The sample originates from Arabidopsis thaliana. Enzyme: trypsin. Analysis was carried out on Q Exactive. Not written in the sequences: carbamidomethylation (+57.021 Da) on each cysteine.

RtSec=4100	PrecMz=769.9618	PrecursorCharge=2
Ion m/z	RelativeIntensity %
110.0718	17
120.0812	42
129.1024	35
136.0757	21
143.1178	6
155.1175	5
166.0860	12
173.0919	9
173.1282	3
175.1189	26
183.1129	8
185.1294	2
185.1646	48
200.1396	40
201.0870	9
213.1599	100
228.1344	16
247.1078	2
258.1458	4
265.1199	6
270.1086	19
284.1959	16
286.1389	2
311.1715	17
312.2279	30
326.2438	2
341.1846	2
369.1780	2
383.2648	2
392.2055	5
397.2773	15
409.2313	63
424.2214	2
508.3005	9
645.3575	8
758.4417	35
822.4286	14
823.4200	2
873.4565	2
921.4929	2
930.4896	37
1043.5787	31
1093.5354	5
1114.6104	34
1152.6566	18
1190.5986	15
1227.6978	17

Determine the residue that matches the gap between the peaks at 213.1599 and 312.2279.
The two peaks differ by 99.0680; this matches valine (V), residue mass 99.0684.

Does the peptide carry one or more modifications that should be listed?
None to report.

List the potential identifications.
VLVLALGDLHVPHR
ID confidence: near certain
Other possibilities: none

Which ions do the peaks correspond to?
110.0718 immonium H | 175.1189 y1 | 185.1294 internal LA | 185.1646 a2 | 213.1599 b2 | 284.1959 internal VLA | 286.1389 internal LGD | 312.2279 b3 | 326.2438 internal LVL | 392.2055 y3-NH3 | 409.2313 y3 | 508.3005 y4 | 645.3575 y5 | 758.4417 y6 | 930.4896 y8 | 1043.5787 y9 | 1114.6104 y10 | 1227.6978 y11

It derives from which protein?
Vacuolar protein sorting-associated protein 29 (VPS29, Q9STT2), residues 2 to 15.

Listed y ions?
y1, y3, y4, y5, y6, y8, y9, y10 and y11.

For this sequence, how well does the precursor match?
The calculated value is m/z 769.9619, and the resulting error is -0.2 ppm.

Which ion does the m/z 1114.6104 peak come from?
m/z 1114.6104 is assigned as y10, that is, the last 10 residues (ALGDLHVPHR), charge 1+.